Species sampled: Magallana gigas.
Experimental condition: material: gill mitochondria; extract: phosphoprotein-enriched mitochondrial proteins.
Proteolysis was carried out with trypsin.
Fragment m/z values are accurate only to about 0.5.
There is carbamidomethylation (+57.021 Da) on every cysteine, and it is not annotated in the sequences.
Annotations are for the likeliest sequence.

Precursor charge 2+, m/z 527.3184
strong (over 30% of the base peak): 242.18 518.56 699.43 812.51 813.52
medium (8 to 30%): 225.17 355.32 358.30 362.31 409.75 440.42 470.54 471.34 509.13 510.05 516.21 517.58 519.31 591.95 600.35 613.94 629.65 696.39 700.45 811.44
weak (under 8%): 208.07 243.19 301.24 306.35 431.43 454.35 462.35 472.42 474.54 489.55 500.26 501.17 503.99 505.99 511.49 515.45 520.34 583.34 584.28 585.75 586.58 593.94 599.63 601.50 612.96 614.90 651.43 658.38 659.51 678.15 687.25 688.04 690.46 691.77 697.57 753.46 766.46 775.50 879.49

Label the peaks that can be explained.
* 301.24 = y3 +PGK
* 358.30 = y4 +G
* 471.34 = y5 +L
* 600.35 = y6 +E
* 699.43 = y7 +V
* 812.51 = y8 +I
* 242.18 = b2 +LQ
* 355.32 = b3 +I
* 454.35 = b4 +V
* 696.39 = b6 +EL
* 753.46 = b7 +G
* 225.17 = b2-NH3
* 518.56 = parent-H2O++
* 472.42 = y5 isotope
* 601.50 = y6 isotope
* 697.57 = b6 isotope
* 700.45 = y7 isotope
* 813.52 = y8 isotope

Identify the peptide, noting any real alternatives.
{"LQIVELGPGK": "99%"}

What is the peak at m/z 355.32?
m/z 355.32 = b3; the first 3 residues (LQI), charge 1+.

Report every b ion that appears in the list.
b2, b3, b4, b6 and b7.